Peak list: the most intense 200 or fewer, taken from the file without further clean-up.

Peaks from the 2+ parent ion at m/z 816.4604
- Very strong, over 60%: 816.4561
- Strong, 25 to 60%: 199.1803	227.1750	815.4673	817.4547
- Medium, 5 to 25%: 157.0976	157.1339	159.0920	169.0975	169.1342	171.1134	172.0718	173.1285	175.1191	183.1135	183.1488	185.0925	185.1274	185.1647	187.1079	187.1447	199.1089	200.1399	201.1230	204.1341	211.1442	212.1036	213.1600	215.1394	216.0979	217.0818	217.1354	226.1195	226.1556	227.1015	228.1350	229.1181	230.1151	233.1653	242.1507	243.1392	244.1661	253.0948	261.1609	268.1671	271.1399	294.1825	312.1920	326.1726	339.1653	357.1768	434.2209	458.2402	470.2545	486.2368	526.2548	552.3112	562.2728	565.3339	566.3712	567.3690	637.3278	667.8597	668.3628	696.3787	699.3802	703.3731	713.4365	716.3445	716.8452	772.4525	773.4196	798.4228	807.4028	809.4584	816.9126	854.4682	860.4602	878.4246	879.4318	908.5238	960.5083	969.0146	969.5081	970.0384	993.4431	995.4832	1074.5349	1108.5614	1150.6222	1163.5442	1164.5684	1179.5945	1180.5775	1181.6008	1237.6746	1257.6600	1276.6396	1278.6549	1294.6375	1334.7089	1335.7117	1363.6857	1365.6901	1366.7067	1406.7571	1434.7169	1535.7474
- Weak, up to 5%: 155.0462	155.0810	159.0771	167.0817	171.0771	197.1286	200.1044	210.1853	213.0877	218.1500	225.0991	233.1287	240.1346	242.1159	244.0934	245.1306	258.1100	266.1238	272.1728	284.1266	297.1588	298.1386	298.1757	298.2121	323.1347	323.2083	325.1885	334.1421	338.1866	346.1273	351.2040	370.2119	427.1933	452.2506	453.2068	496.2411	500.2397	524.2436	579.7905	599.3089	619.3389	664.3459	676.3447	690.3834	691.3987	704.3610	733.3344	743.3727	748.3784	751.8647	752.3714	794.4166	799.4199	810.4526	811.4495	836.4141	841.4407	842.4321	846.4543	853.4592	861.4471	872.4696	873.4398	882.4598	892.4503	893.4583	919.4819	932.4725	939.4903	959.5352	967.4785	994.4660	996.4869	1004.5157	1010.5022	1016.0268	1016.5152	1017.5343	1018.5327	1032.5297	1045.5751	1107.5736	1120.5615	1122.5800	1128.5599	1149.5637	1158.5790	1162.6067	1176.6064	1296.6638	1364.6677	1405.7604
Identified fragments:
ion	m/z
y2 +GK	204.1341
y3 +F	351.2040
y4 +T	452.2506
y5 +L	565.3339
y6 +M	696.3787
y7 +I	809.4584
y8 +V	908.5238
y10 +NQ	1150.6222
y11 +S	1237.6746
y11++	619.3389
y12 +P	1334.7089
y12++	667.8597
y13 +A	1405.7604
y13++	703.3731
b2 +II	227.1750
b3 +A	298.2121
y2-NH3	187.1079
a2	199.1803
y12++ isotope	668.3628
y12 isotope	1335.7117
y13 isotope	1406.7571
Peptide candidates: {"IIAPSNQVIMLTFGK": "99%"}
Formula: C75H126N18O20S | Theoretical neutral mass: 1630.9116 Da | Backbone bonds with an ion: 11 of 14 | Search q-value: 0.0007 | Taxon: Mus musculus | Measured neutral mass: 1630.906 Da | Peptide ends: one end was not made by the enzyme | Order not fixed by the main ion series: N6-Q7, G14-K15

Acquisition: Source organism: Mus musculus. Sample conditions: strain: C2C12A2 myoblast subclone; material: small extracellular vesicles (exosomes) from culture supernatant; extract: ultracentrifugation exosome pellet, SDS-PAGE in-gel trypsin digest. Enzymatic digestion was performed using trypsin. Which instrument and fragmentation? Orbitrap Exploris 240 and HCD.